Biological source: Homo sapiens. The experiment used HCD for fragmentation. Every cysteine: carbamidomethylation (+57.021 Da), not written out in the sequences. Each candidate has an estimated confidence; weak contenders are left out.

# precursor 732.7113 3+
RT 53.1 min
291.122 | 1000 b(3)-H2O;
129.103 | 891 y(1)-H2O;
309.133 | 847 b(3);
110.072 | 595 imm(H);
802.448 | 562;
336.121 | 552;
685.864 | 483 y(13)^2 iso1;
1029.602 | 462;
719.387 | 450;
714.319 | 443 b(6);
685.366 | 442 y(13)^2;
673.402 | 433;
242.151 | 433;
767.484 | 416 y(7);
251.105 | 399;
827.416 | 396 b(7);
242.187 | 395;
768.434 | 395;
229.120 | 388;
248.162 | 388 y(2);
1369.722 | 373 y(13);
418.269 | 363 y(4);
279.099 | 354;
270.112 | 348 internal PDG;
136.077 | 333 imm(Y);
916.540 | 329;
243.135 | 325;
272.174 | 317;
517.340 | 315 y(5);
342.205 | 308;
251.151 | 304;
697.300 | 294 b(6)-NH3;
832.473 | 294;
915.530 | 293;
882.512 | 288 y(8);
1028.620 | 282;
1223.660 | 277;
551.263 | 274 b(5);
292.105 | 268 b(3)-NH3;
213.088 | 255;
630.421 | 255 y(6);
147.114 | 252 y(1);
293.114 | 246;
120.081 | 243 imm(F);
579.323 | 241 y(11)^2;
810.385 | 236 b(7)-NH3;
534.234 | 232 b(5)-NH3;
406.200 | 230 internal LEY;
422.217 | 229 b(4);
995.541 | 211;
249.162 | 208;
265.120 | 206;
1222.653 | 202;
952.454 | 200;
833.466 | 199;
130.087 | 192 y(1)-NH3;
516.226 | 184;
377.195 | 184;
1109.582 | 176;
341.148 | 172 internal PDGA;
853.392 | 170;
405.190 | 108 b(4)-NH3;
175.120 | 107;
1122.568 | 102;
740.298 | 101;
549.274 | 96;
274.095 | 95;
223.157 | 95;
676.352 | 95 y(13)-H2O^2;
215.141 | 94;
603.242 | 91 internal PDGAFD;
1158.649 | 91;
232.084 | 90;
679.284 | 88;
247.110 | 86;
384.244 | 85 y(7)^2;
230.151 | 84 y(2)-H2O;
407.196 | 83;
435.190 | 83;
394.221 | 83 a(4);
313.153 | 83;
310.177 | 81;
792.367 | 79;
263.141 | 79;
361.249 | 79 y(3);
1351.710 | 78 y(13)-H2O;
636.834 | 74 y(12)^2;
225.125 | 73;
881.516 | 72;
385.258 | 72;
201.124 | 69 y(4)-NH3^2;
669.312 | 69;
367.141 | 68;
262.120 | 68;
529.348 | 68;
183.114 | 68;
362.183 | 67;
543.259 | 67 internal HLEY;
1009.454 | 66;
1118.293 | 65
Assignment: GNHLEYIPDGAFDHLVGLTK [high, 99%]
Mods: none; Theoretical neutral mass: 2195.1011 Da; Explained intensity: 49%; Protein: Leucine-rich repeat-containing protein 15 (LRRC15, Q8TF66); Organism: Homo sapiens